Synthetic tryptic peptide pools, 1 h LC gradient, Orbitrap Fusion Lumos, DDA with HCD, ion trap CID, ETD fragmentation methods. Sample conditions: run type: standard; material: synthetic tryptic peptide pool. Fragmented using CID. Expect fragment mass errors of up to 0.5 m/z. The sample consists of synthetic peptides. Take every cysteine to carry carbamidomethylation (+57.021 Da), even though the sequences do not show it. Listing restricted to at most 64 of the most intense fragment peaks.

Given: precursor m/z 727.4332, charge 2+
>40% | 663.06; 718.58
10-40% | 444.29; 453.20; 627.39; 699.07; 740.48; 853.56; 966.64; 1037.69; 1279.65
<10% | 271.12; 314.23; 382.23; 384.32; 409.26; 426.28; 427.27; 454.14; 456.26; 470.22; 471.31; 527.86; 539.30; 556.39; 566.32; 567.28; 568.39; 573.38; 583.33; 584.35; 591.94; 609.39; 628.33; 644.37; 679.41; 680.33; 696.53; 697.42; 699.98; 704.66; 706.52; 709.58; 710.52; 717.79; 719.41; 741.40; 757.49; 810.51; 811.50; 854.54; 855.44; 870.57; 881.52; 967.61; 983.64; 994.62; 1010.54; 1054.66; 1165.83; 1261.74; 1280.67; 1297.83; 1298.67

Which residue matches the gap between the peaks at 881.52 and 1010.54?
The two peaks differ by 129.02; this matches glutamate (E), residue mass 129.04.

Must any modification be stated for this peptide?
No modifications to list.

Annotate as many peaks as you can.
314.23 = y2-NH3, 382.23 = b4-H2O, 426.28 = y3-H2O, 444.29 = y3, 453.20 = b5-H2O, 471.31 = b5, 527.86 = y9(2+), 566.32 = b6-H2O, 573.38 = y4, 584.35 = b6, 591.94 = y10(2+), 627.39 = y5-NH3 or y11(2+), 644.37 = y5, 663.06 = y12(2+), 679.41 = b7-H2O, 697.42 = b7, 718.58 = precursor-H2O(2+), 740.48 = y6-NH3, 741.40 = y6-NH3 isotope, 757.49 = y6, 810.51 = b8, 811.50 = b8 isotope, 853.56 = y7-NH3 or a9, 870.57 = y7, 881.52 = b9, 966.64 = y8-NH3, 967.61 = y8-NH3 isotope, 983.64 = y8, 1010.54 = b10, 1037.69 = y9-NH3, 1054.66 = y9, 1261.74 = b12-H2O, 1279.65 = b12, 1280.67 = b12 isotope

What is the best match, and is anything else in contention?
EAAQALLLAELRR 0.99

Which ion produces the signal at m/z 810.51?
The peak at m/z 810.51 is assigned to b8, which represents the first 8 residues (EAAQALLL), charge 1+.

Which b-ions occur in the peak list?
b5, b6, b7, b8, b9, b10 and b12.

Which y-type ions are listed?
y3, y4, y5, y6, y7, y8, y9, y10 and y12.